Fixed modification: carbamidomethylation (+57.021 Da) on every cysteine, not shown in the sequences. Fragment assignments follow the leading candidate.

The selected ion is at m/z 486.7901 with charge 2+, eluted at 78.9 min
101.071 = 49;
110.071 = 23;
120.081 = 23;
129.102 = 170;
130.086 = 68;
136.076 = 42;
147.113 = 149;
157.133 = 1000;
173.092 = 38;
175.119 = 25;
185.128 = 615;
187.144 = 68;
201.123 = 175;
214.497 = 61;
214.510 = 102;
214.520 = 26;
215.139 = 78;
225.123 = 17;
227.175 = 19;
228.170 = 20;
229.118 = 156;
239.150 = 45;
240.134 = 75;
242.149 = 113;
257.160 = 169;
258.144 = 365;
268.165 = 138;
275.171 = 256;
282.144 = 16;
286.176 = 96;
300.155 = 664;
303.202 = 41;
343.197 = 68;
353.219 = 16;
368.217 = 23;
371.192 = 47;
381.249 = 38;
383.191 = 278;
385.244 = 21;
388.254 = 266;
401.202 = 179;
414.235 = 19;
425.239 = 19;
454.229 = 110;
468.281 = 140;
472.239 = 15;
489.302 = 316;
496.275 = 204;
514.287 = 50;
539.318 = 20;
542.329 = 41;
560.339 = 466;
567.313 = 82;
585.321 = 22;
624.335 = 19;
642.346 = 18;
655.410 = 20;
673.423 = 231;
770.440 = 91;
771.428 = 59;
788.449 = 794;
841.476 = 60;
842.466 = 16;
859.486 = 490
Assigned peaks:
147.113 → y1
275.171 → y2
388.254 → y3
489.302 → y4
560.339 → y5
673.423 → y6
788.449 → y7
859.486 → y8
185.128 → b2
300.155 → b3
585.321 → b6
129.102 → y1-H2O
130.086 → y1-NH3
257.160 → y2-H2O
258.144 → y2-NH3
542.329 → y5-H2O
655.410 → y6-H2O
770.440 → y7-H2O
771.428 → y7-NH3
841.476 → y8-H2O
842.466 → y8-NH3
282.144 → b3-H2O
567.313 → b6-H2O
157.133 → a2
173.092 → int AT
187.144 → int TL-CO
201.123 → int DL-CO
215.139 → int TL
229.118 → int DL
242.149 → int LQ
268.165 → int LAT-H2O
286.176 → int LAT
343.197 → int TLQ
371.192 → int ADLA
401.202 → int DLAT
414.235 → int ATLQ
101.071 → imm Q
Call: LADLATLQK
Match confidence: 99%
Formula: C43H77N11O14
Precursor mass error: +0.5 ppm
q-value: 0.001
Observed mass: 971.566 Da
Order taken from the database: none

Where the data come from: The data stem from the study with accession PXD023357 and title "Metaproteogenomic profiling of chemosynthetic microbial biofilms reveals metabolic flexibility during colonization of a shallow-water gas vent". Sample conditions: organism: microbial mat metagenome (Epsilon- and Gammaproteobacteria); material: filamentous microbial biofilm; setting: shallow-water marine gas vent, about 3 m depth; extract: total protein, Laemmli buffer and urea, in-gel trypsin digest; method: label-free nanoLC-MS/MS, C18, Q Exactive HF, data-dependent acquisition. Protein digestion was performed with trypsin.